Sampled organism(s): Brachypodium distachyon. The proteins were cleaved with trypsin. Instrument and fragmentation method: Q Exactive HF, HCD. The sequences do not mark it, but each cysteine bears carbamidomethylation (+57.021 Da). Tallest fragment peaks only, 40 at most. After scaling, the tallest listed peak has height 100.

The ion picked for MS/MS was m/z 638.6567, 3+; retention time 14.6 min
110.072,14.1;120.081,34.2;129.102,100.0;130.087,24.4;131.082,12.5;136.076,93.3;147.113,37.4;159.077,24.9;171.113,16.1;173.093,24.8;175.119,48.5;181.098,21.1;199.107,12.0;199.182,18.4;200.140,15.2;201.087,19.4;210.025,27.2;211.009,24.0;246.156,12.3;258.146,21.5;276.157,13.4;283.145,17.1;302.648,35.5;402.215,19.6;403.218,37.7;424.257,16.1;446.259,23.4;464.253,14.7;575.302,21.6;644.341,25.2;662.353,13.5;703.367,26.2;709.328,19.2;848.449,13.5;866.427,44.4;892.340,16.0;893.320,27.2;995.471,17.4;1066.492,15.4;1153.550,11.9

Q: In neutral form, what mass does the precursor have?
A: Applying (m/z − 1.00728) × 3 yields 1912.948 Da.

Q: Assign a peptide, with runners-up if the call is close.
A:
#1 AKTYPTVSAEYQEAVEK, probability 0.99

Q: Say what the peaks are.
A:
m/z 147.11: y(1)
m/z 276.16: y(2)
m/z 446.26: y(4)
m/z 575.30: y(5)
m/z 703.37: y(6)
m/z 866.43: y(7)
m/z 995.47: y(8)
m/z 1066.49: y(9)
m/z 1153.55: y(10)
m/z 200.14: b(2)
m/z 464.25: b(4)
m/z 662.35: b(6)
m/z 848.45: b(8)
m/z 129.10: y(1)-H2O
m/z 130.09: y(1)-NH3
m/z 258.15: y(2)-H2O
m/z 644.34: b(6)-H2O
m/z 131.08: internal-SA-CO
m/z 159.08: internal-SA
m/z 171.11: internal-AV
m/z 173.09: internal-AE-CO
m/z 181.10: internal-PT-H2O
m/z 199.11: internal-PT
m/z 201.09: internal-AE
m/z 136.08: immonium Y

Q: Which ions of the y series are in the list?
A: y1, y2, y4, y5, y6, y7, y8, y9 and y10.

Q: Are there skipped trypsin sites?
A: Total missed: 1 (after K2).

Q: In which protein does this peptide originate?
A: L-ascorbate peroxidase (LOC100838031, I1H6P1), residues 2 to 18.